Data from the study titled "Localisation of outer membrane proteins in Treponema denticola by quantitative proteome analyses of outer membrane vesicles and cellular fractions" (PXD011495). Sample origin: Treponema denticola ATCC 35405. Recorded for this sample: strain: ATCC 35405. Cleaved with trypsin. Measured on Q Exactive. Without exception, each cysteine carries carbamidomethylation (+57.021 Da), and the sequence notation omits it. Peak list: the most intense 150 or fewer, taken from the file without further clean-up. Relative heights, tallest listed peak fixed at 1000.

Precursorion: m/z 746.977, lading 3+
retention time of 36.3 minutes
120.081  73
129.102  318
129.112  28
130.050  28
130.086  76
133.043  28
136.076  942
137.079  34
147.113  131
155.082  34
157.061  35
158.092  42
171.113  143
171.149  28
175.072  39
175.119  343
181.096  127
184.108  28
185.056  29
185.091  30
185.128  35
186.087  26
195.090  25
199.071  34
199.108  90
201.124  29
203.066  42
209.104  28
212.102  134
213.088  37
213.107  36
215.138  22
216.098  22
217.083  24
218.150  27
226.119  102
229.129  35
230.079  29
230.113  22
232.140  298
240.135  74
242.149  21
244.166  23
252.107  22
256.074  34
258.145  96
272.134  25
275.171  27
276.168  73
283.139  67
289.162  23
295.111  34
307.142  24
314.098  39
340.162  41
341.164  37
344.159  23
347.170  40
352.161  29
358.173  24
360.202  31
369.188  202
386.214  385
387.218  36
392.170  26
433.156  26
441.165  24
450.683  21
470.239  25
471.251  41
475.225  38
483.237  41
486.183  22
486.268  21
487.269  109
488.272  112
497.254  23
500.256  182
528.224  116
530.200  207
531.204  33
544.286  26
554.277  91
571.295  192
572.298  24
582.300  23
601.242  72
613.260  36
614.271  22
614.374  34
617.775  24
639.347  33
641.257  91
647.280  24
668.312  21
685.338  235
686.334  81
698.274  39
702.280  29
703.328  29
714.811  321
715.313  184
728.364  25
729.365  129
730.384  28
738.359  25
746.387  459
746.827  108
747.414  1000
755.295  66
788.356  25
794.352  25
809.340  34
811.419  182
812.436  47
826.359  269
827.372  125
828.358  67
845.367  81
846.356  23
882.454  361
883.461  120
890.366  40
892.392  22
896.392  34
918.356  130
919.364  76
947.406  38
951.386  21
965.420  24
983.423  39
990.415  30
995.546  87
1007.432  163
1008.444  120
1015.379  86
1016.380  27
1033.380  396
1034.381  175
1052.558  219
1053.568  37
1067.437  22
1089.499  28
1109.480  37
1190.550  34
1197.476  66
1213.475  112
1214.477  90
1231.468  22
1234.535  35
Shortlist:
  DSETAHGGYDPTYCNANPNR - confident
Mods: only the fixed ones
Elemental formula: C91H131N29O36S
Theoretical neutral mass: 2237.9032 Da
Bonds covered: 15 of 19
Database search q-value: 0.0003
Source protein: Glycine reductase complex selenoprotein GrdB2 (grdB-2, Q73KU8)
Protein positions: 268-287
Species: Treponema denticola
Neutral mass: 2237.909 Da
Order not fixed by the main ion series: D1-S2, E3-T4, A5-H6, T12-Y13
Fragment ions:
175.119  y1+
289.162  y2+
386.214  y3+
500.256  y4+
571.295  y5+
685.338  y6+
845.367  y7+
1109.480  y9+
203.066  b2+
433.156  b4+
641.257  b6+
698.274  b7+
755.295  b8+
918.356  b9+
1033.380  b10+
158.092  y1-NH3+
272.134  y2-NH3+
369.188  y3-NH3+
668.312  y6-NH3+
185.056  b2-H2O+
314.098  b3-H2O+
486.183  b5-H2O+
450.683  b9-H2O++
1015.379  b10-H2O+
1213.475  b12-H2O+
175.072  a2+
613.260  a6+
890.366  a9+
171.113  internal PT-CO
181.096  internal PT-H2O
184.108  internal NP-CO
185.091  internal DP-CO
186.087  internal NA
199.071  internal SE-H2O
199.108  internal PT
209.104  internal AH
212.102  internal NP
213.088  internal DP
217.083  internal SE
252.107  internal HGG
283.139  internal ANP
129.112  imm. R
133.043  imm. C(cam)
136.076  imm. Y
137.079  imm. Y isotope
213.107  internal NP isotope
387.218  y3+ isotope
572.298  y5+ isotope
919.364  b9+ isotope
1016.380  b10-H2O+ isotope
1034.381  b10+ isotope
1214.477  b12-H2O+ isotope